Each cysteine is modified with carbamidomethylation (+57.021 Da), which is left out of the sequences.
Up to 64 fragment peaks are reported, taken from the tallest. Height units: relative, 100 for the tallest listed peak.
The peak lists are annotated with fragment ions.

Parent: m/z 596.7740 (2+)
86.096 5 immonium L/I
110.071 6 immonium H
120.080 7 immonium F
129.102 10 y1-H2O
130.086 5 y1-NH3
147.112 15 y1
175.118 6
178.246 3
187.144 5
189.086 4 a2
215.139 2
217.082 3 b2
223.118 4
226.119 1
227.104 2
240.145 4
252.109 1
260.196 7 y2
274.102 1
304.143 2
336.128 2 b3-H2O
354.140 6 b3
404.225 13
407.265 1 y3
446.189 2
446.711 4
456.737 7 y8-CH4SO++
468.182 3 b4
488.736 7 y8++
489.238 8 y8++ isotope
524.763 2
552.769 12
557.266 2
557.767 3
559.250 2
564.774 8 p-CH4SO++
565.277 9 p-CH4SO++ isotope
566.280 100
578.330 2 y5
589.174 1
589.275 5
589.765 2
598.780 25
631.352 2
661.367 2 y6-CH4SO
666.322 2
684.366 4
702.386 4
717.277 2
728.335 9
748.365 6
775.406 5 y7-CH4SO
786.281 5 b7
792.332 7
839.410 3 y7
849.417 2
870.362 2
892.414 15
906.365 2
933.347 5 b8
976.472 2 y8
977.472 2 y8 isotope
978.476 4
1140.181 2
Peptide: SEHNM(+15.99)GNFIK
Assignment confidence: secure, 99%
Modified residues: oxidation on M5
Molecular formula: C50H77N15O17S
Precursor error: -0.7 ppm
Matched intensity: 34%
Cleavages seen: 7 of 9
Order taken from the database: S1-E2, G6-N7
Another precursor seems to contribute: ASDATPTM(+15.99)VER (2+, m/z 597.28): 175.118 = y1, 274.102 = b3, 446.189 = b5, 748.365 = y6, 849.417 = y7

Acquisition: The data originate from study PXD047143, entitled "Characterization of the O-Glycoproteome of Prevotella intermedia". The specimen is from Prevotella intermedia ATCC 25611 = DSM 20706. Enzyme used for proteolysis: trypsin. MS instrument: Orbitrap Fusion Lumos.